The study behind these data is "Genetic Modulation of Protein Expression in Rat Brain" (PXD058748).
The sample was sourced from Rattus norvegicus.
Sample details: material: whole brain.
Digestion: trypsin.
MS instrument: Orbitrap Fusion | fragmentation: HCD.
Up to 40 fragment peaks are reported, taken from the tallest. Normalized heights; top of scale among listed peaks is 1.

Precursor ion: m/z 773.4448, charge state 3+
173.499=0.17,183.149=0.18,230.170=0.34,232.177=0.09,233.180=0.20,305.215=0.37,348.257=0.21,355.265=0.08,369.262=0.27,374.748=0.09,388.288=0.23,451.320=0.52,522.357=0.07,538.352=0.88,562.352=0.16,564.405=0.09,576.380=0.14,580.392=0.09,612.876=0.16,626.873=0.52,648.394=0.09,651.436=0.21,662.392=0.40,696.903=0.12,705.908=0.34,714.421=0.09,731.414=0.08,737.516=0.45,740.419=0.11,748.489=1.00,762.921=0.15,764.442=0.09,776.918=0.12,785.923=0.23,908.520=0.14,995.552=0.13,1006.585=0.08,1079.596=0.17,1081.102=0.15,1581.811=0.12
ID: (tmtpro)-K(tmtpro)PTSTEASC(cam)PLSK(tmtpro) (0.99)
Modifications: a TMTpro tag on the N-terminus, a TMTpro tag on K1, carbamidomethylation on C9 and a TMTpro tag on K13 | Monoisotopic mass: 2317.3133 Da | Matched intensity: 67% | Bond coverage: 9 of 12 | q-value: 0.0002 | Source protein: Phosphatidylinositol 3,4,5-trisphosphate 5-phosphatase 2 (Inppl1, Q9WVR3) | Protein positions: 919-931 | Protein's organism: Rattus norvegicus | Precursor neutral mass: 2317.313 Da
Ion assignments: tag ion = 305.215, b_1++ = 369.262, y_4++ = 374.748, y_1 = 451.320, y_2 = 538.352, b_5++ = 562.352, b_6++ = 626.873, y_3 = 651.436, b_7++ = 662.392, b_8-H2O++ = 696.903, b_8++ = 705.908, b_1 = 737.516, y_4 = 748.489, b_9-H2O++ = 776.918, b_9++ = 785.923, y_5 = 908.520, y_6 = 995.552, y_12 = 1581.811